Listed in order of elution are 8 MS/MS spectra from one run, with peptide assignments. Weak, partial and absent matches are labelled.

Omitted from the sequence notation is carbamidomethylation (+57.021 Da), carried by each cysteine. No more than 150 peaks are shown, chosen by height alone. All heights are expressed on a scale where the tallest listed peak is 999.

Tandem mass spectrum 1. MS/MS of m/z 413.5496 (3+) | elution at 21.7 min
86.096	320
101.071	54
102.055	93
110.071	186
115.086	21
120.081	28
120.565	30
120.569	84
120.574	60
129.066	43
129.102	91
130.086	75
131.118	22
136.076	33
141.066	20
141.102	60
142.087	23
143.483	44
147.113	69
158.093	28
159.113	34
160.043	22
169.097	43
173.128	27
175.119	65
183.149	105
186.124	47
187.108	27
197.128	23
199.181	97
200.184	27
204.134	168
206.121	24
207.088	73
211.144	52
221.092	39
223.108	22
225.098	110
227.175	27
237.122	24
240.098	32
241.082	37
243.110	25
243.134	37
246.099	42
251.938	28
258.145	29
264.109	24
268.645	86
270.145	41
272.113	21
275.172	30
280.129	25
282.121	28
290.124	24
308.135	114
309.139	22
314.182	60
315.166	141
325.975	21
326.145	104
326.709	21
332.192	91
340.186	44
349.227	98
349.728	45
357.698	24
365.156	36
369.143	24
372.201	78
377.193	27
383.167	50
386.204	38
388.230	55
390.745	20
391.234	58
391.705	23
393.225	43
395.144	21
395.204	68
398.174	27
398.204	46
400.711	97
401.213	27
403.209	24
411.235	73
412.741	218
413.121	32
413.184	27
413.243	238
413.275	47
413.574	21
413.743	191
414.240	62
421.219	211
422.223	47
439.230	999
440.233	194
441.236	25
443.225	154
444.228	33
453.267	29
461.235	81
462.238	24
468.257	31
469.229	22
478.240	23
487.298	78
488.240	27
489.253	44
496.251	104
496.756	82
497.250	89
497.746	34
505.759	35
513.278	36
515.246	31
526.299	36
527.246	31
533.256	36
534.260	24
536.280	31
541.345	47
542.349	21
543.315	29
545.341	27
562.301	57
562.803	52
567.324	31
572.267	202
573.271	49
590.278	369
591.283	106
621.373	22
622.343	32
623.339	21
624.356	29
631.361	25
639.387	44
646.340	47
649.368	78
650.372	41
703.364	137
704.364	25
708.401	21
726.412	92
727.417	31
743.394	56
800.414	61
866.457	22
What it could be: no peptide assigned

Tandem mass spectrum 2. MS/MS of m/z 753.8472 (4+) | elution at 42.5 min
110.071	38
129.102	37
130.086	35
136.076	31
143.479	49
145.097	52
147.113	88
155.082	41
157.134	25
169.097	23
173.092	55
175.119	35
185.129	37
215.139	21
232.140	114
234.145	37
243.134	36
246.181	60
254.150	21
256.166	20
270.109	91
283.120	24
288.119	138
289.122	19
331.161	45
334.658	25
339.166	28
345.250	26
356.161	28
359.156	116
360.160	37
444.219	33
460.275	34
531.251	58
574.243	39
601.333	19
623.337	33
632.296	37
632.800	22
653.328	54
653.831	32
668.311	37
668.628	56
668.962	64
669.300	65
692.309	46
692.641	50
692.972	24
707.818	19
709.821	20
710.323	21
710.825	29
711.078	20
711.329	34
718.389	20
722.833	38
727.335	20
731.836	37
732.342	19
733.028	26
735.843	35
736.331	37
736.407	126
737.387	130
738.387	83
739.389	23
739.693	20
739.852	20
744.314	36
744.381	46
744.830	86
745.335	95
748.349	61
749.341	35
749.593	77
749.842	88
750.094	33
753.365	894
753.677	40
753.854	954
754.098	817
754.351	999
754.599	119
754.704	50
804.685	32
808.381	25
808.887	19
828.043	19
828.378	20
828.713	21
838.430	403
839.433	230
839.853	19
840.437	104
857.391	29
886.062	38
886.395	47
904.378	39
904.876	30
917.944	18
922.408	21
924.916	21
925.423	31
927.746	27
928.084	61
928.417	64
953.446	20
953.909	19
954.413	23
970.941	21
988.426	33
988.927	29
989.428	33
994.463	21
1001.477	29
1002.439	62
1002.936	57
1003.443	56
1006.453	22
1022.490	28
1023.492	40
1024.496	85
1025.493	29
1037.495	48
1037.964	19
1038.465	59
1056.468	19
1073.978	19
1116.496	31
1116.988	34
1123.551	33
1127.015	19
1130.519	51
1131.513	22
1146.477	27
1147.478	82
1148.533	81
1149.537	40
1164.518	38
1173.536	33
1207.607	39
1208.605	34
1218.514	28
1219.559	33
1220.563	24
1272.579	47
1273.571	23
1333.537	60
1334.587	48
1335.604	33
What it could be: no reliable match

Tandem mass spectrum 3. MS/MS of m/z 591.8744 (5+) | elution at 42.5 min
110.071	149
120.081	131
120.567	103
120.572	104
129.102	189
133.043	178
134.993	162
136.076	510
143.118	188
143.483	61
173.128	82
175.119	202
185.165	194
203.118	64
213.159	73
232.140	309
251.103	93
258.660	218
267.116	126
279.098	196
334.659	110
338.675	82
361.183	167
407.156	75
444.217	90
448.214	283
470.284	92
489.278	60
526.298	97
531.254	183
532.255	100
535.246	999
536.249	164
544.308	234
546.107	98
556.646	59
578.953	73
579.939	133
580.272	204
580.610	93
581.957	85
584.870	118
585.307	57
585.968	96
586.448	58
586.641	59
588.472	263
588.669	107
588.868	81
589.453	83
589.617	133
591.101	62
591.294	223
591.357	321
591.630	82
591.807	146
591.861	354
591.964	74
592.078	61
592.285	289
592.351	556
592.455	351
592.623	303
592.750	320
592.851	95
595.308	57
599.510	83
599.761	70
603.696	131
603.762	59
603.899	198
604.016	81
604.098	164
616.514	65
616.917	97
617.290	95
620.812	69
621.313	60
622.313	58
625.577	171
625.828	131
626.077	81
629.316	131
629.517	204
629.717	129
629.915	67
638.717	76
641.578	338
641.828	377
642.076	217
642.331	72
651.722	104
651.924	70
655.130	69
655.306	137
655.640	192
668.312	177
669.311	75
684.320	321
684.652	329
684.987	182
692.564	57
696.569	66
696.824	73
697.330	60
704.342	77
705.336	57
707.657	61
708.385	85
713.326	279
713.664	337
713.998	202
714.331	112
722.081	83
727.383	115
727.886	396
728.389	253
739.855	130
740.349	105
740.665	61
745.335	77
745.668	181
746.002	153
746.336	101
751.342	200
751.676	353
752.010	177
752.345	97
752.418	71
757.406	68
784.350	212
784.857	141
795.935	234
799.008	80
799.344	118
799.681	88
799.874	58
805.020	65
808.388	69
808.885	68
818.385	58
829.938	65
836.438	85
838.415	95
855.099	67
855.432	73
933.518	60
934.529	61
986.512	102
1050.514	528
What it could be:
1. ATKGSVCNSSNSFHSLNYYGIHSPDGR [0.99]
Error: -0.3 ppm
Matched peaks:
110.071  H immonium
120.081  F immonium
133.043  C(cam) immonium
136.076  Y immonium
175.119  y1
232.140  y2
334.659  y6²⁺
444.217  y4
526.298  b6-H2O
531.254  y5
532.255  y5+i
544.308  b6
588.472  prec-NH3⁵⁺
588.669  prec-NH3⁵⁺+i
588.868  prec-NH3⁵⁺+2i
617.290  y16³⁺
655.306  y17³⁺
655.640  y17³⁺+i
668.312  y6
669.311  y6+i
684.320  y18³⁺
684.652  y18³⁺+i
684.987  y18³⁺+2i
704.342  b7
713.326  y19³⁺
713.664  y19³⁺+i
713.998  y19³⁺+2i
714.331  y19³⁺+3i
739.855  y13²⁺
751.342  y20³⁺
751.676  y20³⁺+i
752.010  y20³⁺+2i
752.345  y20³⁺+3i
799.874  y14-NH3²⁺
808.388  y14²⁺
808.885  y14²⁺+i
818.385  b8
838.415  y8

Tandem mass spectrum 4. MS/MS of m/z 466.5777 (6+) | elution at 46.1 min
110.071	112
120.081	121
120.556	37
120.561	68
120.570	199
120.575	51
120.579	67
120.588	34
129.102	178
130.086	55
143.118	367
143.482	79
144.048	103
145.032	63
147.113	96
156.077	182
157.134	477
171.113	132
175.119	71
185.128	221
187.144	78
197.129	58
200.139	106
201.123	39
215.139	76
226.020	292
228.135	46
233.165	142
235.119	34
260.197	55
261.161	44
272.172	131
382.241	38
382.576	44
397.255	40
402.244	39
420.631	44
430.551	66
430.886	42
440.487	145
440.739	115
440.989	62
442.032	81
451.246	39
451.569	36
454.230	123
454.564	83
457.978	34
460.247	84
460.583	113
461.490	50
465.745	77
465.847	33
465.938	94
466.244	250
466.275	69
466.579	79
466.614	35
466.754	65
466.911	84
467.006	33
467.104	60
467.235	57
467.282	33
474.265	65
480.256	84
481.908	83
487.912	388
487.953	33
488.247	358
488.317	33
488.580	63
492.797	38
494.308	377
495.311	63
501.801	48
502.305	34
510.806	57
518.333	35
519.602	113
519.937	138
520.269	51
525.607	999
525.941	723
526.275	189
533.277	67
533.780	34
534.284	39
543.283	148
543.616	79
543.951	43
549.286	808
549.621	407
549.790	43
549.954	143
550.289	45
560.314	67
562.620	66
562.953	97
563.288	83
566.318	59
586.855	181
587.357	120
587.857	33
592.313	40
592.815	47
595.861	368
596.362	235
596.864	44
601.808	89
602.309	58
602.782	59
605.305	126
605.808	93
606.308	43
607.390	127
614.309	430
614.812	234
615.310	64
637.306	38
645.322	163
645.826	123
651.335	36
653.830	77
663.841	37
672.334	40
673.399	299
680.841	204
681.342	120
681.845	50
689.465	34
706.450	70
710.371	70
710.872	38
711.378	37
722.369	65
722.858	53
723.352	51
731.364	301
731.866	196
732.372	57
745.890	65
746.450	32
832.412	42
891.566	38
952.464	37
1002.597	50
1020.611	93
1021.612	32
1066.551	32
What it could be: unassigned

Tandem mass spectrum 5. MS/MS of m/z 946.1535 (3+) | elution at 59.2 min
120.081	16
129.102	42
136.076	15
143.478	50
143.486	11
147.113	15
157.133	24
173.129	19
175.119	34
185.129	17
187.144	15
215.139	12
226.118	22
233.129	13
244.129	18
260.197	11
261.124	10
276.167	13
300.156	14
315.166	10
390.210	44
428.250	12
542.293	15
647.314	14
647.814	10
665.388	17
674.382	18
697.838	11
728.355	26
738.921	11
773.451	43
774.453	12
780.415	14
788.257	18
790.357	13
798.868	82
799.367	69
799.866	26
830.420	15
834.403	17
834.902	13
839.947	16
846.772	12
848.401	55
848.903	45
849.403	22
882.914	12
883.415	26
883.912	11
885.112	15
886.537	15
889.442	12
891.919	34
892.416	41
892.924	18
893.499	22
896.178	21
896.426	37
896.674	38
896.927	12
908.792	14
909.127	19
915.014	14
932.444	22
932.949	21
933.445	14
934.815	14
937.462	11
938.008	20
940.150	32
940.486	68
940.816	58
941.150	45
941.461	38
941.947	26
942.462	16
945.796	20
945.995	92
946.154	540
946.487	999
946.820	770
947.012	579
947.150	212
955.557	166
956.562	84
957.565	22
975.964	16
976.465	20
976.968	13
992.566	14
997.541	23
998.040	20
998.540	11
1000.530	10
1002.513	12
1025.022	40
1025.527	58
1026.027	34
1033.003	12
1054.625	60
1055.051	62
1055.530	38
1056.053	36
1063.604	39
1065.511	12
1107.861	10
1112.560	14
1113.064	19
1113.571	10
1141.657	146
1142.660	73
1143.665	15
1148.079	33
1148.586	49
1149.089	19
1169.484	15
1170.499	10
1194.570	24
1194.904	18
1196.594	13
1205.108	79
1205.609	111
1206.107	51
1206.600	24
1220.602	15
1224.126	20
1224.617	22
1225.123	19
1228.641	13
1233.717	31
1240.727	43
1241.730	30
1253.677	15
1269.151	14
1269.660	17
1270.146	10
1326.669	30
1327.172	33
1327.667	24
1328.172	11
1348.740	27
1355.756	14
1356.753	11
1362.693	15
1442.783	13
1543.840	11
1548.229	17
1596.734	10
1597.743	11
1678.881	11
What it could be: unassigned

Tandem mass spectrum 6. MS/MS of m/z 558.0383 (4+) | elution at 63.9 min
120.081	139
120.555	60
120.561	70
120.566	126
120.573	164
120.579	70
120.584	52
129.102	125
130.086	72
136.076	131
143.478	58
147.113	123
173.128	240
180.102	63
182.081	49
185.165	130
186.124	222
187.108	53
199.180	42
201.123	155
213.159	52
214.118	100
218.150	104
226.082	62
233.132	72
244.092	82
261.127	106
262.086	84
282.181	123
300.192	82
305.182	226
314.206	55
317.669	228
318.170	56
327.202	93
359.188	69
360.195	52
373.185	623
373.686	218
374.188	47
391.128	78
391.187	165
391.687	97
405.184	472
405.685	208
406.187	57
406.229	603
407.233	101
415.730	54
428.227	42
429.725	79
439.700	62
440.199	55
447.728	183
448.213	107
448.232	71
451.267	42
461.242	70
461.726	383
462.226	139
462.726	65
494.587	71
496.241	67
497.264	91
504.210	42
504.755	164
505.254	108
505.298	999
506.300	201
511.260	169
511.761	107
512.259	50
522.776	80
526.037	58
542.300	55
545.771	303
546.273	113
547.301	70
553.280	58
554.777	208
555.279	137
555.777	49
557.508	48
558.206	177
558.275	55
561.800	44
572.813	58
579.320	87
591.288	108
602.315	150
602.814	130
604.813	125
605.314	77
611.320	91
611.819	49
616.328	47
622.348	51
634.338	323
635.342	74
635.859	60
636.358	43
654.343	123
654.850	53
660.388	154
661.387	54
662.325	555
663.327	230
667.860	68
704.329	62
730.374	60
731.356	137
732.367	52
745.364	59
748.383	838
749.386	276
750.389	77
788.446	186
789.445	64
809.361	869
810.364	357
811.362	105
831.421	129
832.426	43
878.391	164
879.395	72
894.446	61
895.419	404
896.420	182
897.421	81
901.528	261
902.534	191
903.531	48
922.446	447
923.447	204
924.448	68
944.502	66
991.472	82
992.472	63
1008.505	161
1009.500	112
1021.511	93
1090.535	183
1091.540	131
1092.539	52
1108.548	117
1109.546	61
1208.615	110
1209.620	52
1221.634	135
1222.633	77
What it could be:
1. GVRDYAM[Oxidation]IVSLLM[Oxidation]NEVTSAK [0.99]
Error: +2.7 ppm
Matched peaks:
129.102  a2
130.086  y1-NH3
136.076  Y immonium
147.113  y1
185.165  int IV-CO
187.108  int VS
201.123  y2-NH3
213.159  int IV
218.150  y2
226.082  int NE-H2O
233.132  int M[Oxidation]I-CO
244.092  int NE
261.127  int M[Oxidation]I
262.086  int M[Oxidation]N
282.181  int IVS-H2O
300.192  int IVS
305.182  y3
314.206  int SLL
360.195  int M[Oxidation]IV
391.128  int M[Oxidation]NE
405.184  b7²⁺
405.685  b7²⁺+i
406.187  b7²⁺+2i
406.229  y4
407.233  y4+i
428.227  b4
439.700  y8-NH3²⁺
440.199  y8-NH3²⁺+i
448.213  y8²⁺
461.242  int SLLM[Oxidation]
461.726  b8²⁺
462.226  b8²⁺+i
462.726  b8²⁺+2i
496.241  y9-NH3²⁺
504.210  int LM[Oxidation]NE
504.755  y9²⁺
505.254  y9²⁺+i
505.298  y5
506.300  y5+i
511.260  b9²⁺
511.761  b9²⁺+i
512.259  b9²⁺+2i
545.771  b10-H2O²⁺
546.273  b10-H2O²⁺+i
554.777  b10²⁺
555.279  b10²⁺+i
555.777  b10²⁺+2i
572.813  y11-CH4SO²⁺
591.288  b5
602.315  b11-H2O²⁺
602.814  b11-H2O²⁺+i
604.813  y11²⁺
605.314  y11²⁺+i
611.320  b11²⁺
611.819  b11²⁺+i
616.328  y6-H2O
622.348  y12-CH4SO²⁺
634.338  y6
635.342  y6+i
654.343  y12²⁺
654.850  y12²⁺+i
662.325  b6
663.327  b6+i
667.860  b12²⁺
730.374  y7-H2O
731.356  y7-NH3
745.364  b7-CH4SO
748.383  y7
749.386  y7+i
750.389  y7+2i
809.361  b7
810.364  b7+i
811.362  b7+2i
831.421  y8-CH4SO
832.426  y8-CH4SO+i
878.391  y8-NH3
879.395  y8-NH3+i
894.446  a8
895.419  y8
896.420  y8+i
897.421  y8+2i
922.446  b8
923.447  b8+i
924.448  b8+2i
944.502  y9-CH4SO
991.472  y9-NH3
992.472  y9-NH3+i
1008.505  y9
1009.500  y9+i
1021.511  b9
1090.535  b10-H2O
1091.540  b10-H2O+i
1092.539  b10-H2O+2i
1108.548  b10
1109.546  b10+i
1208.615  y11
1209.620  y11+i
1221.634  b11
1222.633  b11+i

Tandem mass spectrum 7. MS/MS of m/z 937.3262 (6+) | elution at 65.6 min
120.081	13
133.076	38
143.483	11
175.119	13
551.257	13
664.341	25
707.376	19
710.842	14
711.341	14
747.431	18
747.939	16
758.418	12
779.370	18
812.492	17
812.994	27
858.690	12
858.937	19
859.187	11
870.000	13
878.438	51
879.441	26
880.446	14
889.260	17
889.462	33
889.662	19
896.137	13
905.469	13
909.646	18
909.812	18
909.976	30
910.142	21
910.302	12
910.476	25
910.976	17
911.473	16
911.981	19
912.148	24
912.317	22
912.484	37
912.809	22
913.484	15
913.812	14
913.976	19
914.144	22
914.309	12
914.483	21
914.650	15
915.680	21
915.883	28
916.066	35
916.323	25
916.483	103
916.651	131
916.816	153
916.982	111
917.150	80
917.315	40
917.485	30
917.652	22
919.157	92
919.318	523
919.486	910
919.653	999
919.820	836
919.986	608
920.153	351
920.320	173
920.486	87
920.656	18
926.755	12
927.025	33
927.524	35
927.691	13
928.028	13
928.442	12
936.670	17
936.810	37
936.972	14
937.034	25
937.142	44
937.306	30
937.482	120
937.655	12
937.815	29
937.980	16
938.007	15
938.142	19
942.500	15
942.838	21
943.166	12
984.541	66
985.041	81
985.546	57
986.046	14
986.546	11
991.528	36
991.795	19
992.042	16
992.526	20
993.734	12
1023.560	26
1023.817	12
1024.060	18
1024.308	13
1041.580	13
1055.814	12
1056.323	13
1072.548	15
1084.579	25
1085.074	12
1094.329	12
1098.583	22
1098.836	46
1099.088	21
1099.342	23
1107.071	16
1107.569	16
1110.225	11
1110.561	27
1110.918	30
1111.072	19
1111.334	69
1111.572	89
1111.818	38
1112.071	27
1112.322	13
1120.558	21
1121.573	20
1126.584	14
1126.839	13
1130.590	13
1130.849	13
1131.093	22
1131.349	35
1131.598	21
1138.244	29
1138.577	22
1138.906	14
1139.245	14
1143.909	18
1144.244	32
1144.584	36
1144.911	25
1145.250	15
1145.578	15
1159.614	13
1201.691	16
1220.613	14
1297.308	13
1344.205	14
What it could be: no reliable match

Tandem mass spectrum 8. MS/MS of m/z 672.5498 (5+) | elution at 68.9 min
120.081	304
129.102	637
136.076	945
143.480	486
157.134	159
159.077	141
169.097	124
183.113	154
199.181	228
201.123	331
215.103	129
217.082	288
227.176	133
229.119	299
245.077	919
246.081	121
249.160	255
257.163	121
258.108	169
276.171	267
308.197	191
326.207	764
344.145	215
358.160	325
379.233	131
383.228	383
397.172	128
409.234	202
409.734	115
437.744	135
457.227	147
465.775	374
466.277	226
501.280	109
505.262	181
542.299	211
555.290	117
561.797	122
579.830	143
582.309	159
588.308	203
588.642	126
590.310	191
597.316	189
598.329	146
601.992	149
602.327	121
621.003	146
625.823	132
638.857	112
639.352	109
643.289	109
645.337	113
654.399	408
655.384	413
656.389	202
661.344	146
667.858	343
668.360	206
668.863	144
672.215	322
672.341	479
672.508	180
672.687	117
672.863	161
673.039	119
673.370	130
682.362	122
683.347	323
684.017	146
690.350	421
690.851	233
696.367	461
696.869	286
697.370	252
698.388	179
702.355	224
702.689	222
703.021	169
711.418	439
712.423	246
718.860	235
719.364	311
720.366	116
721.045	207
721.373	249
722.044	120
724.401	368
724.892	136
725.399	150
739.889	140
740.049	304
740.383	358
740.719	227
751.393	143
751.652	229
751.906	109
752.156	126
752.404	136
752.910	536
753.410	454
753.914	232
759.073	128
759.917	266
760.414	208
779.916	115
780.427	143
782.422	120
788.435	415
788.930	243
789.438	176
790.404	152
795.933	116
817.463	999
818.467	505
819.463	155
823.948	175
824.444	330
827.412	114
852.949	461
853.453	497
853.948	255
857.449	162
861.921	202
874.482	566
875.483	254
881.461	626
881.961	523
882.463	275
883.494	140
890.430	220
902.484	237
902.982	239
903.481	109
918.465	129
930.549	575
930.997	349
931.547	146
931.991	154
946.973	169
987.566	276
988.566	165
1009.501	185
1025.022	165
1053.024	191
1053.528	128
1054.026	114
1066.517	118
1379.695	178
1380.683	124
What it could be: unidentified

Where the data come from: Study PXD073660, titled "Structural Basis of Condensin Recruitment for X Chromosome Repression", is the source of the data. The sample was taken from Caenorhabditis elegans. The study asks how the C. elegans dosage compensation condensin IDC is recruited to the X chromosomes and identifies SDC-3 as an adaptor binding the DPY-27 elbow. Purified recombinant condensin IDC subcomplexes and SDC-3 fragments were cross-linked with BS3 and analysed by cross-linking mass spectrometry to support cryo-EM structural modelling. The sample: treatment: BS3 cross-linking; dose: 0.5 mM BS3; extract: in-gel trypsin digest of cross-linked bands. The peptides come from proteins digested with trypsin. These spectra were measured on Orbitrap Ascend.